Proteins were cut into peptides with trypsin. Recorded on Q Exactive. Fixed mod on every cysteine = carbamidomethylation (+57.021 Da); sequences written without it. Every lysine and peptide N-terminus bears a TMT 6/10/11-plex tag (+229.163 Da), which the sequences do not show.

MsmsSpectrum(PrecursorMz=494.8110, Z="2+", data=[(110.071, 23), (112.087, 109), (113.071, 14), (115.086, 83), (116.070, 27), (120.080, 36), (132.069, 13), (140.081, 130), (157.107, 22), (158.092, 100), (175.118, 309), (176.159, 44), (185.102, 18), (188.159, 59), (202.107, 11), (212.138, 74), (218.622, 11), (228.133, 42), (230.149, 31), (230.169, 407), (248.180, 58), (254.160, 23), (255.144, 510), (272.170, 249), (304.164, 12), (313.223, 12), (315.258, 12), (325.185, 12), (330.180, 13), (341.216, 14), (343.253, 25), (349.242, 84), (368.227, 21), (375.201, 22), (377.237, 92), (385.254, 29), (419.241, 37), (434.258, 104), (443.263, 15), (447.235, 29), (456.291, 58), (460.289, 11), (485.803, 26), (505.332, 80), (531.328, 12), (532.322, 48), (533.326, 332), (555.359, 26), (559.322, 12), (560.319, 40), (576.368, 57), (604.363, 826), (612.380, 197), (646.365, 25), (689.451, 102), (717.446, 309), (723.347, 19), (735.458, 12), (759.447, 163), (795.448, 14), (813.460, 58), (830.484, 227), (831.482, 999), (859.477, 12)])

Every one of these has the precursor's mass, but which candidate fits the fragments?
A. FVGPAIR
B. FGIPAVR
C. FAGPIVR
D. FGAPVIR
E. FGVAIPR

E, that is, FGVAIPR. Number of matched b and y ions: 5 for A, 5 for B, 3 for C, 5 for D and 11 for E.

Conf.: confident, 99%
Fragment annotation:
y1	175.118
y2	272.170
y3	385.254
y4	456.291
y5	555.359
y6	612.380
b1	377.237
b2	434.258
b3	533.326
b4	604.363
b5	717.446
y1-H2O	157.107
y1-NH3	158.092
y2-H2O	254.160
y2-NH3	255.144
y3-NH3	368.227
a1	349.242
a3	505.332
a4	576.368
a5	689.451
precursor-H2O^2	485.803
internal GVA	228.133
internal GVAI	341.216
immonium R-NH3	112.087
immonium F	120.080
cleaved tag	230.169